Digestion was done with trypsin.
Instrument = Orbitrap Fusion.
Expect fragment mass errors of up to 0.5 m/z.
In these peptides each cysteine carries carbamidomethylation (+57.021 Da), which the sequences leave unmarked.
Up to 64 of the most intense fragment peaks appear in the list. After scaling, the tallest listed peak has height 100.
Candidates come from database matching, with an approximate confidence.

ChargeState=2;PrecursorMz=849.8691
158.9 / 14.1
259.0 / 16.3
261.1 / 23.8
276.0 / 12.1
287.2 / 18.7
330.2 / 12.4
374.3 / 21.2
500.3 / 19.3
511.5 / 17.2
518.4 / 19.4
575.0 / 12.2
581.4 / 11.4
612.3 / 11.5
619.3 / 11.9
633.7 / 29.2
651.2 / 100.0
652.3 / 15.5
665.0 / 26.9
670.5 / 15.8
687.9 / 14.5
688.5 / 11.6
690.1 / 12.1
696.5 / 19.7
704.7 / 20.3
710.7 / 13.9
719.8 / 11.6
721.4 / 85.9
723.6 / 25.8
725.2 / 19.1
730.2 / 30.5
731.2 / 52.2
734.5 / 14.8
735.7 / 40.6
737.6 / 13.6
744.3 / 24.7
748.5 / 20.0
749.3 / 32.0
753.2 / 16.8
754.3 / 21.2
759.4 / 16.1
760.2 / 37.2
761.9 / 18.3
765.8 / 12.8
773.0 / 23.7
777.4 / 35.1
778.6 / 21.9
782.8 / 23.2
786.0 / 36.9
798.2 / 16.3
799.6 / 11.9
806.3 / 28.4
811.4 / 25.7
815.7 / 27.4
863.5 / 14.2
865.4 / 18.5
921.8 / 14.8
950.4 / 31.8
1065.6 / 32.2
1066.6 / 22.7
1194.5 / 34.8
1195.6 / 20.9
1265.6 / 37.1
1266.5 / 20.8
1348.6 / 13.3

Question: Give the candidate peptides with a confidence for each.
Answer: SAQM[+15.9949]AEDSDTCLLNK
Estimated probability: 0.99
Competing matches: n/a

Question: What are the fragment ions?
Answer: 158.9 b2; 259.0 a3; 261.1 y2; 287.2 b3; 374.3 y3; 731.2 b7-H2O; 748.5 y6; 749.3 b7; 806.3 y14++; 863.5 y7; 950.4 y8; 1065.6 y9; 1066.6 y9 M+1; 1194.5 y10; 1195.6 y10 M+1; 1265.6 y11; 1266.5 y11 M+1

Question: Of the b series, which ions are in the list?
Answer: b2, b3 and b7.

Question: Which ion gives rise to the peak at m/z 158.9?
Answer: The ion observed at m/z 158.9 is b2. It represents the first 2 residues (SA), charge 1+.

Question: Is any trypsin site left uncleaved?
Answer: The peptide contains none.